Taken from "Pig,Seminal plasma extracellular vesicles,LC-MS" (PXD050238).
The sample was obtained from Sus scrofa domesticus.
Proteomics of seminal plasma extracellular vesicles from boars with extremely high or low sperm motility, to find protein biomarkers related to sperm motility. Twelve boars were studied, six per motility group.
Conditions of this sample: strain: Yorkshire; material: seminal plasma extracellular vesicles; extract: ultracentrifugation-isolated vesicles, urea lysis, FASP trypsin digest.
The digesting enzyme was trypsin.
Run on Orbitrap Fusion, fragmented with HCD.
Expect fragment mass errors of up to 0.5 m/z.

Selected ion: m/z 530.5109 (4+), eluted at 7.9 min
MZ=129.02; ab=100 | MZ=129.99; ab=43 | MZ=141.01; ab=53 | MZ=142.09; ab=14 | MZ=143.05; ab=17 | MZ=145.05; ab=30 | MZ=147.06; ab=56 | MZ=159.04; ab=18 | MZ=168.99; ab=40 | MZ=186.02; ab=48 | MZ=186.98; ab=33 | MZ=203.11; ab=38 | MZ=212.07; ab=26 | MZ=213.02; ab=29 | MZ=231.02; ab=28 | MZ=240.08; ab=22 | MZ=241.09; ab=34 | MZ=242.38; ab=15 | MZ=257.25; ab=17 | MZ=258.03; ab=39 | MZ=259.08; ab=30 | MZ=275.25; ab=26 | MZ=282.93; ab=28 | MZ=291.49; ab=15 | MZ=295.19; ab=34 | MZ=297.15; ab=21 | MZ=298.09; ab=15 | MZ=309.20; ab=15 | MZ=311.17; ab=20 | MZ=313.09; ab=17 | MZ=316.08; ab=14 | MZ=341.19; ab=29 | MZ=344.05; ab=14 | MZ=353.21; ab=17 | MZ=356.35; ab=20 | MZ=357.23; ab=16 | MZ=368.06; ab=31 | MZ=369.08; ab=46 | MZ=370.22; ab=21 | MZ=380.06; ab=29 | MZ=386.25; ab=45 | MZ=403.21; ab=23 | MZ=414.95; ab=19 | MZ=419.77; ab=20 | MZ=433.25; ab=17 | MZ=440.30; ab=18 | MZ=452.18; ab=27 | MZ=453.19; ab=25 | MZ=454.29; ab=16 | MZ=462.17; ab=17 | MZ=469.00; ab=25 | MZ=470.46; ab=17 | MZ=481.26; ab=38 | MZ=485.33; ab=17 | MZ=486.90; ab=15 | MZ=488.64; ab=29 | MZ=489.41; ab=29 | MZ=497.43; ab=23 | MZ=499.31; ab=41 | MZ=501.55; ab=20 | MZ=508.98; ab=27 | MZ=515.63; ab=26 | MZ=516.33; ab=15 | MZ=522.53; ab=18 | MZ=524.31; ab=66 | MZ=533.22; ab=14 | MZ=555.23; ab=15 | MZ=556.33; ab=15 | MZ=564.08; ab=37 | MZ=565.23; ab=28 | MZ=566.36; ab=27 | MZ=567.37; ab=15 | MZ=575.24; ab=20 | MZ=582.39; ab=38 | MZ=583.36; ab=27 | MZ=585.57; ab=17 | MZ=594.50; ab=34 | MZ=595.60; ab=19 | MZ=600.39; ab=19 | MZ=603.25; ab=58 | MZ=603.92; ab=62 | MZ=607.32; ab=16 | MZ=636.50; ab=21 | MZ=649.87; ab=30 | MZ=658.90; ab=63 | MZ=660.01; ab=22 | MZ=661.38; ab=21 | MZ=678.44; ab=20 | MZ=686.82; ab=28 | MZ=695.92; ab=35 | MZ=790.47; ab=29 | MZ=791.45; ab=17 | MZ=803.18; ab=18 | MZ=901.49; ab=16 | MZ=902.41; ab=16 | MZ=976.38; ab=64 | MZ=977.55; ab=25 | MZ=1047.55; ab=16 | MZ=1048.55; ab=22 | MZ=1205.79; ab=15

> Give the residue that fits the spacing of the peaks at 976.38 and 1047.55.
gap=71.17; residue=alanine (A); residue mass=71.04

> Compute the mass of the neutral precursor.
From (m/z − 1.00728) × 4 we get 2118.014 Da.

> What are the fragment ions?
m/z 147.06: y1
m/z 275.25: y2
m/z 403.21: y3
m/z 661.38: y5
m/z 790.47: y6
m/z 976.38: y8
m/z 1047.55: y9
m/z 524.31: y9^2
m/z 603.25: y11^2
m/z 695.92: y13^2
m/z 258.03: b2
m/z 386.25: b4
m/z 499.31: b5
m/z 600.39: b6
m/z 129.02: y1-H2O
m/z 240.08: b2-H2O
m/z 311.17: b3-H2O
m/z 791.45: y6+i
m/z 977.55: y8+i

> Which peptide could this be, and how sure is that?
QEAGITEGQGTAGEEEEKKK - 99%

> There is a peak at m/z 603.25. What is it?
The signal at m/z 603.25 is annotated y11^2: the last 11 residues (GTAGEEEEKKK), charge 2+.

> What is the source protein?
Density-regulated protein (DENR, A0A8D1PND3), residues 76 to 95; it is shared, with other genes numbering 1.

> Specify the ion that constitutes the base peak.
m/z 129.02 is identified as y1-H2O, representing the last residue (K), charge 1+ after loss of water.